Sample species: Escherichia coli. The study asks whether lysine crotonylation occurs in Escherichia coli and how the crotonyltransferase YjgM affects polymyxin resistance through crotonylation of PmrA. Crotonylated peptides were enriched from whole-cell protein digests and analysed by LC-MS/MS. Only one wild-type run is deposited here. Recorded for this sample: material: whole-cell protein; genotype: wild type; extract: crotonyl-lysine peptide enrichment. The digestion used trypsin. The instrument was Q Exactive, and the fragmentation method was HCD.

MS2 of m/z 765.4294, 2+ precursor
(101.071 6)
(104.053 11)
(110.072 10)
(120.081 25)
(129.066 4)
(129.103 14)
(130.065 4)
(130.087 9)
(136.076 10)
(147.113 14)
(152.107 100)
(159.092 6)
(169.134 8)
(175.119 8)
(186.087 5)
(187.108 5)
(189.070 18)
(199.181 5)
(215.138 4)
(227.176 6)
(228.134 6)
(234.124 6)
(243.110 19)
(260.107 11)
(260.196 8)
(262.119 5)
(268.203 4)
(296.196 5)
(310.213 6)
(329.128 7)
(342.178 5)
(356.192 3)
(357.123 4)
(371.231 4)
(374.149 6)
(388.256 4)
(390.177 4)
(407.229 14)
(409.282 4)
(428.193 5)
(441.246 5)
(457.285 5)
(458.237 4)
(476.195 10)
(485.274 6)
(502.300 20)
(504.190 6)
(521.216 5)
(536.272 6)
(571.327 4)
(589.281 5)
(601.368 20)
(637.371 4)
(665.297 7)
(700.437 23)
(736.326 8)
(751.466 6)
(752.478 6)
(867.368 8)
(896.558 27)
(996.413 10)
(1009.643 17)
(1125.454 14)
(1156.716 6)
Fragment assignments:
147.113	y1+ +K
260.196	y2+ +I
388.256	y3+ +Q
502.300	y4+ +N
601.368	y5+ +V
700.437	y6+ +V
896.558	y7+ +K(cr)
1009.643	y8+ +L
1156.716	y9+ +F
189.070	b2+ +MG
260.107	b3+ +A
374.149	b4+ +N
521.216	b5+ +F
129.103	y1-H2O+
130.087	y1-NH3+
371.231	y3-NH3+
485.274	y4-NH3+
357.123	b4-NH3+
504.190	b5-NH3+
243.110	int. GAN
342.178	int. VNQ
356.192	int. NQI
390.177	int. GANF
409.282	int. LK(cr)V
441.246	int. VVNQ
457.285	int. FLK(cr)
571.327	int. NFLK(cr)
101.071	imm(Q)
104.053	imm(M)
120.081	imm(F)
Proposed peptide: MGANFLK(cr)VVNQIK (prob. 0.99)
Elemental formula: C70H116N18O18S
Precursor error: +0.4 ppm
Explained intensity: 50%
Backbone bonds with an ion: 11 of 12
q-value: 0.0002
From protein: Elongation factor G (fusA, P0A6N0)
Residues: 147-159
Taxon: Escherichia coli
Residues the ladder does not order: M1-G2